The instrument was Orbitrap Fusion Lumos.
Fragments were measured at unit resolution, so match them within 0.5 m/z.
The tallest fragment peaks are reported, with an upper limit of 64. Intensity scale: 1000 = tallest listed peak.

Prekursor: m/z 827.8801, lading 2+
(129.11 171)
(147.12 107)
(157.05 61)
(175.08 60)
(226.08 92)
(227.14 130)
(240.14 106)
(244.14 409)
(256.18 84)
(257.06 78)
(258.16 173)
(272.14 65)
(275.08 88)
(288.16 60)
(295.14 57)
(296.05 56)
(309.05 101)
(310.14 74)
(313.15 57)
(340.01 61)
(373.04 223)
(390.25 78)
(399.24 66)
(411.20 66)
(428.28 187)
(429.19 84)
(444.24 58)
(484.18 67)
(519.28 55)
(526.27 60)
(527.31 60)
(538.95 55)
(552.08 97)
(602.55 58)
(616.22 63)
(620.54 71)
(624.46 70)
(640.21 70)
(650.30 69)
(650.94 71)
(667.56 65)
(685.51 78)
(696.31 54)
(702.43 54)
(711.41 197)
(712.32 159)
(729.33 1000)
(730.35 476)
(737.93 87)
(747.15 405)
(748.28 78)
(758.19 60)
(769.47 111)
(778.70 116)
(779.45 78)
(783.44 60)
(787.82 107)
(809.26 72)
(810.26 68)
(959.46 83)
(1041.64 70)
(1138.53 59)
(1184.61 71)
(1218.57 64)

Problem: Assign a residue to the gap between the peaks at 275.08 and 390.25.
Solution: That is a gap of 115.17, so it matches aspartate (D) (residue mass 115.03).

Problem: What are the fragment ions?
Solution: y1 +K = 147.12, y2 +Q = 275.08, y3 +D = 390.25, y4 +E = 519.28, y8 = 959.46, y10 +PK = 1184.61, b5 = 696.31, y2-NH3 = 258.16, a1 or y1-H2O = 129.11, b3-H3PO4 or y3-NH3 = 373.04, prec-H3PO4++ = 778.70

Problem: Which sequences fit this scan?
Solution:
* RM[Oxidation]S[Phospho]PKPELTEDQK, 98%

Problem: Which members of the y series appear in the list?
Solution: y1, y2, y3, y4, y8 and y10.

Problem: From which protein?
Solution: Centrin-2 (Cetn2, Q9R1K9), residues 18 to 30.

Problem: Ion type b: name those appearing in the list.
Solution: b5.